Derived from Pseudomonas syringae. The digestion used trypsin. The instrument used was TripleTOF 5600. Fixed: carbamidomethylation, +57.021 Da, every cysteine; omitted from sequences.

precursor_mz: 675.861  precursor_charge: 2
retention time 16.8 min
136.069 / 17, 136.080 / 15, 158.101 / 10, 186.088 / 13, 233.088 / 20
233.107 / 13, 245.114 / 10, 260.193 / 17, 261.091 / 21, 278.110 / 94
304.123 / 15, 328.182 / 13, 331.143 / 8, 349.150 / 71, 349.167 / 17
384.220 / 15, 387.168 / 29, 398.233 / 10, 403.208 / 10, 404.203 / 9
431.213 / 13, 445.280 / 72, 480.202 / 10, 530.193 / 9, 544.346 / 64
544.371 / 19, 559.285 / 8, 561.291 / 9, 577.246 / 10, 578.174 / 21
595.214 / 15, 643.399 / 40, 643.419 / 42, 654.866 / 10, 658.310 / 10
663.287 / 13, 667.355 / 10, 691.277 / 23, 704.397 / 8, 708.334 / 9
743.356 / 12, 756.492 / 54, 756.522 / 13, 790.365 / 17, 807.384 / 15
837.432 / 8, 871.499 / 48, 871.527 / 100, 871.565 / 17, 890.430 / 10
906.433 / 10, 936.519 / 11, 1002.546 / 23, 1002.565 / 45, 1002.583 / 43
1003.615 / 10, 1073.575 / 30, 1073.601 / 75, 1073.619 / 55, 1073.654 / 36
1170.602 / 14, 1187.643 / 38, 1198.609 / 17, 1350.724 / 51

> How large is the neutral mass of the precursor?
A neutral mass of 1349.707 Da follows from (m/z − 1.00728) × 2.

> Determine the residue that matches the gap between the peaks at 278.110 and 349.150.
A residue mass of 71.037, that of alanine (A), matches the observed gap of 71.040.

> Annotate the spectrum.
260.193,y2
445.280,y4
544.346,y5
643.419,y6
756.492,y7
871.527,y8
1002.565,y9
1073.601,y10
1187.643,y11
278.110,b2
349.150,b3
595.214,b5
807.384,b7
906.433,b8
1170.602,y11-17
261.091,b2-17
331.143,b3-18
691.277,b6-17
667.355,precursor-17^2
186.088,internal NA
384.220,internal VVGQ

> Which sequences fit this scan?
  YNAMDLVVGQLK, almost certain, 99%

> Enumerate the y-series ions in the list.
y2, y4, y5, y6, y7, y8, y9, y10 and y11.

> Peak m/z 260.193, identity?
m/z 260.193 is labelled y2, which refers to the last 2 residues (LK), charge 1+.

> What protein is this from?
Flagellar hook-associated protein 2 (SAMN05444505_11049, A0AB37ZRZ6), residues 462 to 473; number of other genes with the same peptide: 6.